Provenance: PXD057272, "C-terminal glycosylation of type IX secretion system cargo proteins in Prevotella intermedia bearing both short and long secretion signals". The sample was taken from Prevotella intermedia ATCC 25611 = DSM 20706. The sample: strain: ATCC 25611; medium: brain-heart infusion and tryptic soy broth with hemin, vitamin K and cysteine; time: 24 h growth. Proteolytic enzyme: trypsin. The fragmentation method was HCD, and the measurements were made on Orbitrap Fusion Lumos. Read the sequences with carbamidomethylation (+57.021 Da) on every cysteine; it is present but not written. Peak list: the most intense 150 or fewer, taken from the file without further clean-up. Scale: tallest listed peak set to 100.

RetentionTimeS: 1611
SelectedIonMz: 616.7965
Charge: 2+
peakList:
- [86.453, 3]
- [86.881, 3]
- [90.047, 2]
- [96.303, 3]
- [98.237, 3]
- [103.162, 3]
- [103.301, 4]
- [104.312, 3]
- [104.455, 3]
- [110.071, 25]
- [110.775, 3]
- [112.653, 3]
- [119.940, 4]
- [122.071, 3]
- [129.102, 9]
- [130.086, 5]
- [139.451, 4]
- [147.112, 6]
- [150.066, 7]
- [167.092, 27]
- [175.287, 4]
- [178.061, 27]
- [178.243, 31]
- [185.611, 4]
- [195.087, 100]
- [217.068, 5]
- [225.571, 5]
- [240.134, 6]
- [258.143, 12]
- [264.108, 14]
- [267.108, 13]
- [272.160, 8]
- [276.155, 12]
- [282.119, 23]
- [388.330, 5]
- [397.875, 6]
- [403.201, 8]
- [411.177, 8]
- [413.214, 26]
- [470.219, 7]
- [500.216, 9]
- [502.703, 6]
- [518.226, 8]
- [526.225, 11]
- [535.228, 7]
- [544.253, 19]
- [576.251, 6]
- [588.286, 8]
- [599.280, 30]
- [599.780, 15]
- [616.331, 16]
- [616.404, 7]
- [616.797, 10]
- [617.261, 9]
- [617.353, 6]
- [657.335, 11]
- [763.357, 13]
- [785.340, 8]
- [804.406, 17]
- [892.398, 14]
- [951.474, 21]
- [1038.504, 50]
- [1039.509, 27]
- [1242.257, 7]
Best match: GHSFFIMHEK - 99%
PTMs: none | Theoretical neutral mass: 1231.5808 Da | Precursor error: -1.9 ppm | Order taken from the database: none
Labelled peaks: 195.09 (b2), 1038.50 (y8), 167.09 (a2), 1039.51 (y8 isotope), 413.21 (y3), 110.07 (immonium H), 282.12 (b3), 951.47 (y7), 544.25 (y4), 804.41 (y6), 264.11 (b3-H2O), 267.11 (internal HE), 258.14 (y2-H2O), 276.16 (y2), 657.34 (y5), 616.80 (prec++), 129.10 (y1-H2O), 588.29 (y9++), 411.18 (b4-H2O), 470.22 (b8-H2O++), 576.25 (b5), 147.11 (y1), 130.09 (y1-NH3)